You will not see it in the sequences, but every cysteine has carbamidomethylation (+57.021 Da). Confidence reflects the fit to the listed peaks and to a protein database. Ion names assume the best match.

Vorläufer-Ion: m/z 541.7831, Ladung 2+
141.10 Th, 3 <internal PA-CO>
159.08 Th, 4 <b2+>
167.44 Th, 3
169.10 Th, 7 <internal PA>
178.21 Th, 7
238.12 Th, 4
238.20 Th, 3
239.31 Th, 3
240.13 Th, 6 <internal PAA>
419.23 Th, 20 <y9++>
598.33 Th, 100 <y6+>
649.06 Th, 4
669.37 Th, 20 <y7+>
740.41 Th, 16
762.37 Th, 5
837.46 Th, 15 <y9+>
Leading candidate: SASPAAPAPASR
Reliability: 90%
Chemical formula: C45H75N15O16 | Calculated mass: 1081.5516 Da | Precursor mass error: +0.0 ppm | Species: Trichoplusia ni | Neutral mass: 1081.552 Da | Residues whose order the peaks leave open: S1-A2, P4-A5, P7-R12

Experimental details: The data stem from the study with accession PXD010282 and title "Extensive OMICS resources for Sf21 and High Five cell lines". The study covers Spodoptera frugiperda and Trichoplusia ni. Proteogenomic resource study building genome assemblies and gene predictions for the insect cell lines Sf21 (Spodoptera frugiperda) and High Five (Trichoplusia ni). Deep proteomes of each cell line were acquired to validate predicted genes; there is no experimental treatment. Sample details: strain: High Five; material: cells; extract: tryptic peptides, high pH reversed-phase prefractionated; method: MaxQuant Andromeda peak list, HCD FTMS. The peptides result from digestion with trypsin. Charge deconvolution was applied to those fragments whose charge was readable.